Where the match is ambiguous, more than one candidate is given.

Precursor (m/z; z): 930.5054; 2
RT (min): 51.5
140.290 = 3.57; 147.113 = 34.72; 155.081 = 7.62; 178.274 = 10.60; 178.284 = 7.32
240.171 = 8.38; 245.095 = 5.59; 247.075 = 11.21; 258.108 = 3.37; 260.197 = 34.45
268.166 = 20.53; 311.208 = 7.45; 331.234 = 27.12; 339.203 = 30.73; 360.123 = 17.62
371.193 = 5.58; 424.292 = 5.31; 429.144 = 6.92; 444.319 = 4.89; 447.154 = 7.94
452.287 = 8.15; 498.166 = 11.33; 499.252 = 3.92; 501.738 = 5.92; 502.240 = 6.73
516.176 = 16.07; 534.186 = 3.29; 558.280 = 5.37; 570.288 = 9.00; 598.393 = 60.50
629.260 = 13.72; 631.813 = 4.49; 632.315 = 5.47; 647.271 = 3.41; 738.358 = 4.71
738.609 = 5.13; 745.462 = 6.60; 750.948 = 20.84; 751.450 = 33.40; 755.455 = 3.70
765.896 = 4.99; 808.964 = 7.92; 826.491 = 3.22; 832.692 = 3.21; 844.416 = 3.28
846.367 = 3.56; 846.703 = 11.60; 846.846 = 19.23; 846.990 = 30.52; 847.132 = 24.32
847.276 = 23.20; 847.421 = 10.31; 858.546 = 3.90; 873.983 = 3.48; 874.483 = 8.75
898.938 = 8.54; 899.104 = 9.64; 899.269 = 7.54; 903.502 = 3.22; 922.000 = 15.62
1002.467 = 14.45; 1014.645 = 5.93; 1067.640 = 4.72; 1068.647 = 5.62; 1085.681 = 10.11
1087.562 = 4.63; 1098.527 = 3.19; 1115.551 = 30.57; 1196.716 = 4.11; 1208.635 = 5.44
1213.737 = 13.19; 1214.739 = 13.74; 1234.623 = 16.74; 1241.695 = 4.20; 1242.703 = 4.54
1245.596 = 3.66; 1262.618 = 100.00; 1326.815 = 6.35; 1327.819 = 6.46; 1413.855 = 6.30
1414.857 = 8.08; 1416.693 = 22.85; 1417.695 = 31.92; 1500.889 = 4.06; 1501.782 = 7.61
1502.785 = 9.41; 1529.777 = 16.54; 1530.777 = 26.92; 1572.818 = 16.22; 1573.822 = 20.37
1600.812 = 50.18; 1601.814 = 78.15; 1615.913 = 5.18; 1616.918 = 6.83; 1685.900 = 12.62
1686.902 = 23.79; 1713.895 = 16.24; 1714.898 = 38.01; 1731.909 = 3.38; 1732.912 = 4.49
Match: [Acetyl]-AMDSSLQARLFPGLAIK (99%)
Mods: acetylation on the N-terminus; Chemical formula: C83H138N22O24S; Calculated mass: 1858.9975 Da; Precursor error: -0.7 ppm; Matched intensity: 76%; Bonds covered: 15 of 16; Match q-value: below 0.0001; From protein: Kinesin-like protein KIF2C (KIF2C, Q99661); Location: 2-18; Stretches of unproven order: P12-G13
Peak labels:
- 1262.618: b11
- 1601.814: b15 iso1
- 598.393: y6
- 1600.812: b15
- 147.113: y1
- 260.197: y2
- 751.450: y14^2 iso1
- 1417.695: b13 iso1
- 339.203: PGLA internal
- 1115.551: b10
- 331.234: y3
- 1530.777: b14 iso1
- 1686.902: a16 iso1
- 1416.693: b13
- 750.948: y14^2
- 268.166: PGL internal
- 1573.822: a15 iso1
- 360.123: b3
- 1234.623: a11
- 1529.777: b14
- 1713.895: b16
- 1572.818: a15
- 516.176: b5-H2O
- 922.000: p-NH3^2
- 1002.467: b9
- 1214.739: y11 iso1
- 629.260: b6-H2O
- 1213.737: y11
- 1685.900: a16
- 247.075: MD internal
- 1085.681: y10
- 1502.785: a14 iso1
- 452.287: PGLAI internal
- 1414.857: y13 iso1
- 447.154: b4
- 155.081: PG internal
- 1501.782: a14
- 429.144: b4-H2O
- 1616.918: y15 iso1
- 502.240: b9^2 iso1
- 745.462: y7
- 1327.819: y12 iso1
- 1326.815: y12
- 1413.855: y13
- 1014.645: y9
- 501.738: b9^2
- 1068.647: y10-NH3
- 245.095: b2
- 632.315: b11^2 iso1
- 558.280: b10^2
- 1615.913: y15
- 444.319: y4
- 1087.562: a10
- 631.813: b11^2
- 1196.716: y11-NH3
- 1500.889: y14
- 858.546: y8
- 1245.596: b11-NH3
- 846.367: b8
- 873.983: y16^2
- 647.271: b6
- 534.186: b5
- 1098.527: b10-NH3

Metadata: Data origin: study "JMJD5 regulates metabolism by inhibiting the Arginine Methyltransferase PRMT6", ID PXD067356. The study's record names Homo sapiens and Mus musculus. Conditions of this sample: genotype: JMJD5 catalytically dead mutant. The proteins underwent trypsin digestion. MS/MS on Orbitrap Fusion Lumos, fragmentation by HCD.